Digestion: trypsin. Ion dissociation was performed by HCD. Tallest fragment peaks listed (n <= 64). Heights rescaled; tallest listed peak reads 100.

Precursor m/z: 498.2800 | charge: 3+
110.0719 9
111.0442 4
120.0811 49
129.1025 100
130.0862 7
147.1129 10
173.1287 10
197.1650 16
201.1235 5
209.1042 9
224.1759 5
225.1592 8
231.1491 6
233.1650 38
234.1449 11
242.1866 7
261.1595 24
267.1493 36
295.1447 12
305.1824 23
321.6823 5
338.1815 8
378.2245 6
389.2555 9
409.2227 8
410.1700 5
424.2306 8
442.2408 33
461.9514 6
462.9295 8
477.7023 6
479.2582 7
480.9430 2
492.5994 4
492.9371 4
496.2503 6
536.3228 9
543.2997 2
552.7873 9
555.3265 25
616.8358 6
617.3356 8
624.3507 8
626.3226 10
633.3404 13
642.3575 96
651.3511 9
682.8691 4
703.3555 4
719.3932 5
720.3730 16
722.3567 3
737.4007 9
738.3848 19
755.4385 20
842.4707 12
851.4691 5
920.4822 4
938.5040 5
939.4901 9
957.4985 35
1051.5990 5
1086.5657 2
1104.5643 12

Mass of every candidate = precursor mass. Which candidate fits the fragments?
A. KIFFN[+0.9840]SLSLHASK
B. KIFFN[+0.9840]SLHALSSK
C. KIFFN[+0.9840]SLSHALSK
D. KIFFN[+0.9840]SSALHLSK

Final answer: A, KIFFN[+0.9840]SLSLHASK.

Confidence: 90%
Fragment matches: {"Imm-H": 110.0719, "Imm-F": 120.0811, "y_1-18": 129.1025, "y_1-17": 130.0862, "y_1": 147.1129, "int. SL-28": 173.1287, "int. SL": 201.1235, "int. HA": 209.1042, "b_2-18": 224.1759, "b_2-17": 225.1592, "int. IF-28": 233.1650, "y_2": 234.1449, "b_2": 242.1866, "int. IF": 261.1595, "int. FF-28": 267.1493, "int. FF": 295.1447, "y_3": 305.1824, "y_6^2": 321.6823, "int. SLH": 338.1815, "y_7^2": 378.2245, "b_3": 389.2555, "int. SLHA": 409.2227, "int. FFN[+0.9840]": 410.1700, "y_4-18": 424.2306, "y_4": 442.2408, "y_9^2": 479.2582, "precursor-17^3": 492.5994, "precursor-17^3 iso1": 492.9371, "b_4": 536.3228, "y_10^2": 552.7873, "y_5": 555.3265, "y_6-18": 624.3507, "y_11^2": 626.3226, "b_5-18": 633.3404, "y_6": 642.3575, "b_5": 651.3511, "y_12^2": 682.8691, "b_6-18": 720.3730, "b_6": 738.3848, "y_7": 755.4385, "y_8": 842.4707, "b_7": 851.4691, "b_8-18": 920.4822, "b_8": 938.5040, "y_9-18": 939.4901, "y_9": 957.4985, "y_10-18": 1086.5657, "y_10": 1104.5643}